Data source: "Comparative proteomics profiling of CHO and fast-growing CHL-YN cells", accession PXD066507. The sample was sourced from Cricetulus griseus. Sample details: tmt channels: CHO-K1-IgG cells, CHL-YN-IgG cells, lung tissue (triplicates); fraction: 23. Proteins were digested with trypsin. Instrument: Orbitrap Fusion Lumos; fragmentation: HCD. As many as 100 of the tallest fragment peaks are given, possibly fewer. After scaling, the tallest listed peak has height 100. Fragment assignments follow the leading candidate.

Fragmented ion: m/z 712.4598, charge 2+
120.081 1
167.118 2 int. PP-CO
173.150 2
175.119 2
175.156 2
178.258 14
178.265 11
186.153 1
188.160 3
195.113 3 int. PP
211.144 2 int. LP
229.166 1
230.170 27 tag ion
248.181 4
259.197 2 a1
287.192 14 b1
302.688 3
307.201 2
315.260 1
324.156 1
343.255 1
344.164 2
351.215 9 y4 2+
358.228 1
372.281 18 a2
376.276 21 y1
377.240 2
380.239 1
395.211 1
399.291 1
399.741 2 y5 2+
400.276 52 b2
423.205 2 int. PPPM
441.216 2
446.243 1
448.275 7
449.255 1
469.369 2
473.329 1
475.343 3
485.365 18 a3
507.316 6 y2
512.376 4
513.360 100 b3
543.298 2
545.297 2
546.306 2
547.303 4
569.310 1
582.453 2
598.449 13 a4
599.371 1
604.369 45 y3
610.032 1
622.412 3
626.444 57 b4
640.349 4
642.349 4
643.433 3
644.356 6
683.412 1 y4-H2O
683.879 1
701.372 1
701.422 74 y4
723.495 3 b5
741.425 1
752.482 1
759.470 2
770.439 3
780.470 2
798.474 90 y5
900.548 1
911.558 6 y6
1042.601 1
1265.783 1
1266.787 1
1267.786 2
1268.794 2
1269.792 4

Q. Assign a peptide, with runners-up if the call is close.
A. {"[+229.1629]-GLLLPPPMK[+229.1629]": 0.99}

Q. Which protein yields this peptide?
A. Eukaryotic translation initiation factor 5B (Eif5b, A0A8C2LV21), residues 900 to 908; it is shared, with other genes numbering 1.

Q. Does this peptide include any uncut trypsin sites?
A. Missed sites: 0.